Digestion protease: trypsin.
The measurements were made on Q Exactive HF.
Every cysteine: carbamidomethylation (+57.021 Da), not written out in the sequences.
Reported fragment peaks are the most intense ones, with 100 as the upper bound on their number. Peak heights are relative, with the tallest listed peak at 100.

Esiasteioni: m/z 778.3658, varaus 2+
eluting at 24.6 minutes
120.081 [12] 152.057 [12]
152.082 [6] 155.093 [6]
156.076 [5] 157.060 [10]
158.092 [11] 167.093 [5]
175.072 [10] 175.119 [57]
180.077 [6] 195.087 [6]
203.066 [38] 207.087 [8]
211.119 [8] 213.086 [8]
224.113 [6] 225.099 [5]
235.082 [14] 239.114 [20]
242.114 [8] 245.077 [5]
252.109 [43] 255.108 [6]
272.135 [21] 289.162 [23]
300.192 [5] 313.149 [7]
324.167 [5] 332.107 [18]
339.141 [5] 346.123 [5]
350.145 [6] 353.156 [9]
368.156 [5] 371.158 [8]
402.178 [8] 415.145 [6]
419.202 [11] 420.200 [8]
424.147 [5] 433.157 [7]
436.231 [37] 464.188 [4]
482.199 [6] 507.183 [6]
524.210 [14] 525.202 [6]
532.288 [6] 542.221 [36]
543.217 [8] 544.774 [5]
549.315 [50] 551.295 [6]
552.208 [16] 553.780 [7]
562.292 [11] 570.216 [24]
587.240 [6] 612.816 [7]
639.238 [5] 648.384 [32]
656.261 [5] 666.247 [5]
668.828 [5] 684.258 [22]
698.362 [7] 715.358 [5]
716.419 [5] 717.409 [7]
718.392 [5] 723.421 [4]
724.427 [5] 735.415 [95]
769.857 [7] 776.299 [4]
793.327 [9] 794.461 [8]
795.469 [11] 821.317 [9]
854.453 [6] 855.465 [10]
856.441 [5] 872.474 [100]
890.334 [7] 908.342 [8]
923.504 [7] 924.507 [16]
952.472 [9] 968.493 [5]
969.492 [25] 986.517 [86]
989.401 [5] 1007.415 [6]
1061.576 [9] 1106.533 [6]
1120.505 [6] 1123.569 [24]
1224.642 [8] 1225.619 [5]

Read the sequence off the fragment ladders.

The uncharged mass of the precursor at m/z 778.3658 (2+) is 1554.717 Da.

y series, read from the C-terminus, beginning at water plus a proton (19.018):
y1 175.119: +156.101 = R
y2 289.162: +114.043 = N
y3 436.231: +147.069 = F
y4 549.315: +113.084 = L/I
y5 648.384: +99.069 = V
y6 735.415: +87.031 = S
y7 872.474: +137.059 = H
y8 986.517: +114.043 = N
y9 1123.569: +137.052 = H
How far from the last y ion to MH+? 432.16 = a stretch of undetermined residues

Starting from a proton (1.007), the b series reads from the N-terminus:
b2 203.066: +202.059 = a gap consistent with A + M, or D + S
b3 332.107: +129.041 = E
b4 433.157: +101.050 = T
b5 570.216: +137.059 = H
b6 684.258: +114.042 = N
b7 821.317: +137.059 = H
b8 908.342: +87.025 = S
b9 1007.415: +99.073 = V
b10 1120.505: +113.090 = L/I
Difference between MH+ less water and the last b ion: 417.21 = a stretch of undetermined residues

Together the steps give <gap 202.059>ETHNHSVLFNR, with each open stretch written as its mass. I and L are not distinguished.

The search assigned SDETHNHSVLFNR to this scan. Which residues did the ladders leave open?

SD weighs 202.059, for the gap of 202.059.
Total: 1554.718 Da calculated, 1554.717 Da from the precursor.

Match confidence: very strong, 99%
Peak annotations: 872.47 -> y7, 735.42 -> y6, 986.52 -> y8, 175.12 -> y1, 549.32 -> y4, 252.11 -> internal HN, 203.07 -> b2, 436.23 -> y3, 542.22 -> a5, 648.38 -> y5, 969.49 -> y8-NH3, 570.22 -> b5, 1123.57 -> y9, 289.16 -> y2, 684.26 -> b6, 272.14 -> y2-NH3, 239.11 -> internal TH, 332.11 -> b3, 552.21 -> b5-H2O, 120.08 -> immonium F, 419.20 -> y3-NH3, 562.29 -> y9++, 158.09 -> y1-NH3, 175.07 -> a2, 793.33 -> a7, 821.32 -> b7, 353.16 -> internal THN, 908.34 -> b8, 207.09 -> internal HS-H2O, 211.12 -> internal TH-CO, 769.86 -> parent-NH3++, 553.78 -> y9-NH3++, 612.82 -> y10++, 717.41 -> y6-H2O, 890.33 -> b8-H2O, 433.16 -> b4, 1007.42 -> b9, 350.15 -> internal ETH-H2O, 532.29 -> y4-NH3, 224.11 -> internal HN-CO, 482.20 -> internal ETHN, 1120.51 -> b10, 415.15 -> b4-H2O, 368.16 -> internal ETH, 656.26 -> a6, 989.40 -> b9-H2O, 225.10 -> internal HS, 245.08 -> internal DE, 666.25 -> b6-H2O, 339.14 -> internal NHS, 718.39 -> y6-NH3, 324.17 -> internal HSV, 300.19 -> internal SVL, 668.83 -> y11-NH3++, 346.12 -> internal DET